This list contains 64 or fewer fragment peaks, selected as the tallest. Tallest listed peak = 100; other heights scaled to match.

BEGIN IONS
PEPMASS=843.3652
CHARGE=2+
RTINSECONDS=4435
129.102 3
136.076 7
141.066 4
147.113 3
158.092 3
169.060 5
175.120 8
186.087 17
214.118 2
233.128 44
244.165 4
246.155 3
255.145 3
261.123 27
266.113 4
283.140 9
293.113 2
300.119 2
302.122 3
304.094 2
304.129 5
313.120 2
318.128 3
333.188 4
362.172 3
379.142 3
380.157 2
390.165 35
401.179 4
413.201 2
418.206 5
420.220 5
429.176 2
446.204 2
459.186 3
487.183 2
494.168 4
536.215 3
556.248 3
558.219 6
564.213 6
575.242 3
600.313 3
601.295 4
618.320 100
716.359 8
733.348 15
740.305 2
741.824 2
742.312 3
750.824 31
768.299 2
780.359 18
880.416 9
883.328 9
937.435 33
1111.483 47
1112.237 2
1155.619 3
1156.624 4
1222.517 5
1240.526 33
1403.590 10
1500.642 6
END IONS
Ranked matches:
#1 ANPYEC[Propionamide]GFDPTSSAR (confidence 90%)
Modifications: propionamide on C6; Calculated mass: 1684.7151 Da; Mass error: +0.4 ppm; Backbone bonds with an ion: 12 of 14
Annotation:
136.08 imm(Y)
158.09 a2
169.06 b2-NH3
175.12 y1
186.09 b2
233.13 internal-PY-CO
246.16 y2
255.15 a3
261.12 internal-PY
266.11 b3-NH3
283.14 b3
293.11 internal-YE
304.09 internal-EC[Propionamide]
333.19 y3
379.14 internal-C[Propionamide]GF
390.17 internal-PYE
418.21 a4
420.22 y4
429.18 b4-NH3
446.20 b4
494.17 internal-C[Propionamide]GFD
556.25 y10^2
558.22 b5-NH3
564.21 internal-PYEC[Propionamide]
575.24 b5
600.31 y6-H2O
601.30 y6-NH3
618.32 y6
733.35 y7
741.82 y13-H2O^2
742.31 y13-NH3^2
750.82 y13^2
768.30 internal-PYEC[Propionamide]GF
880.42 y8
937.44 y9
1111.48 y10
1222.52 y11-H2O
1240.53 y11
1403.59 y12
1500.64 y13

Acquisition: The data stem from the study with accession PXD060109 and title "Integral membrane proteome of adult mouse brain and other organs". Species sampled: Mus musculus. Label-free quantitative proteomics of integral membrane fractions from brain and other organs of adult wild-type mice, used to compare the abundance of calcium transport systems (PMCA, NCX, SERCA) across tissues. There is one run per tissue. Experimental condition: genotype: wild type; material: heart; extract: integral membrane fraction (carbonate-extracted); time: adult. Proteins were proteolysed with trypsin.